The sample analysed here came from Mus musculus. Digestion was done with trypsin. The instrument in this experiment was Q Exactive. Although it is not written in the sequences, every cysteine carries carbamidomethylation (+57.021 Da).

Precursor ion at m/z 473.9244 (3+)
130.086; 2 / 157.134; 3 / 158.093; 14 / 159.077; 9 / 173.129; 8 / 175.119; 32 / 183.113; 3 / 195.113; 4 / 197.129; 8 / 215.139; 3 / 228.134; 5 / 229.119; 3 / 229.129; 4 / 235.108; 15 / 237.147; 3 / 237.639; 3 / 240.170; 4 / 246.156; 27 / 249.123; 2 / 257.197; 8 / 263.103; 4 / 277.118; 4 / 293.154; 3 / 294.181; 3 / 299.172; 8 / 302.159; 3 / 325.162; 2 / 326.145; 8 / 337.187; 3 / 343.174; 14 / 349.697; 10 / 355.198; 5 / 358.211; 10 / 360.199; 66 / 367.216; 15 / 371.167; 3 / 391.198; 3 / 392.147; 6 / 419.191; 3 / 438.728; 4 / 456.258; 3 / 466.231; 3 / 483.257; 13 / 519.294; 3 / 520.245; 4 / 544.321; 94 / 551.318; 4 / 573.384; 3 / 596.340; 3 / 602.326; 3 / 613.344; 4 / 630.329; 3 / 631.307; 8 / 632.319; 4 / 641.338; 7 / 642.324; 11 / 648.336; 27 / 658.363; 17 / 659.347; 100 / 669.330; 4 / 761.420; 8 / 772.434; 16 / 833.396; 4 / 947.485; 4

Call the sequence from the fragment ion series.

The precursor has m/z 473.9244 and charge 3+, which gives a neutral mass of 1418.751 Da.

With water plus a proton (19.018) as the starting point, the y ladder from the C-terminus reads:
y1 175.119: +156.101 = R
y2 246.156: +71.037 = A
y3 360.199: +114.043 = N
y5 544.321: +184.122 = a gap (could be A + L/I, in either order)
y6 659.347: +115.026 = possibly D
y7 772.434: +113.087 = L/I
From the final y ion to the whole peptide (MH+): 647.32 = a gap (residues unknown)

b ladder, starting at 1.007 for a proton, read from the N-terminus:
b2 257.197: +256.190 = possibly K + K
b4 519.294: +262.097 = a gap (could be D + F, or M + M, in either order)
b5 648.336: +129.042 = E
b6 761.420: +113.084 = L/I
b? 947.485: +186.065 = a gap (could be W, or A + D, or E + G, in either order)

Across the two ladders, b 947.485 to the complement of y 544.321: 71.04 = A
Across the two ladders, b 947.485 to the complement of y 360.199: 113.08 = L/I

Result: [gap 256.190][gap 262.097]EL[gap 115.026]ALNAR, incomplete where a mass is shown. L is written for L/I.

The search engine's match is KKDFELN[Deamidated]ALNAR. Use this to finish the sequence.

The gap of 256.190 is KK, calculated 256.190.
The gap of 262.097 is DF, calculated 262.095.
The gap of 115.026 is N[Deamidated], calculated 115.027.
Peptide mass: 1418.752 Da (calculated).

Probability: 99%
Peak annotations: y1-NH3 (158.093), y1 (175.119), int. LN (228.134), int. LN[Deamidated] (229.119), y2-NH3 (229.129), int. DF-CO (235.108), y4^2+ (237.147), b2-NH3 (240.170), y2 (246.156), int. FE-CO (249.123), b2 (257.197), int. DF (263.103), int. FE (277.118), int. ALN (299.172), y3-NH3 (343.174), b3-NH3 (355.198), y3 (360.199), int. KDF (391.198), int. DFE (392.147), b7^2+ (438.728), y4-NH3 (456.258), b4 (519.294), int. KDFE (520.245), y5 (544.321), b5-H2O (630.329), b5-NH3 (631.307), y6-NH3 (642.324), b5 (648.336), y6 (659.347), b6 (761.420), y7 (772.434), b8 (947.485)